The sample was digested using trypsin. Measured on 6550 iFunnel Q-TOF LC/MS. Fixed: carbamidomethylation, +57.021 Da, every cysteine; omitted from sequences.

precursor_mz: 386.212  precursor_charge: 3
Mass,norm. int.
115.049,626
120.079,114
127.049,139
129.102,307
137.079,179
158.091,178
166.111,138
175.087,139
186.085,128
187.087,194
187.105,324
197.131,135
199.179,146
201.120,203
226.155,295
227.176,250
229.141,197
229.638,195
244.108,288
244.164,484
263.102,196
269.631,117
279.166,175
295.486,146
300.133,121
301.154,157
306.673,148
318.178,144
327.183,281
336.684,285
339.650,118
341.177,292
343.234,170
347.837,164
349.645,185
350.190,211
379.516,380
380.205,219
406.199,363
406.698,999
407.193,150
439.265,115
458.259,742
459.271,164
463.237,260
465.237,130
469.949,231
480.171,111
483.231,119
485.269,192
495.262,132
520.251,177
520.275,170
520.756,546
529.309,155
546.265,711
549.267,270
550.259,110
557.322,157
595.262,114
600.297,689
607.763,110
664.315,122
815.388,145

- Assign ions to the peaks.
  {"244.164": "y_2", "343.234": "y_3", "458.259": "y_4", "229.638": "y_4^2+", "557.322": "y_5", "279.166": "y_5^2+", "336.684": "y_6^2+", "485.269": "b_5", "600.297": "b_6", "350.190": "b_7^2+", "129.102": "y_1-H2O", "226.155": "y_2-H2O", "120.079": "b_3-H2O^2+", "341.177": "b_7-H2O^2+", "380.205": "parent-H2O^3+"}

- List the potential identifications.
  AKGEVDVDVPK
Chance of being right: 99%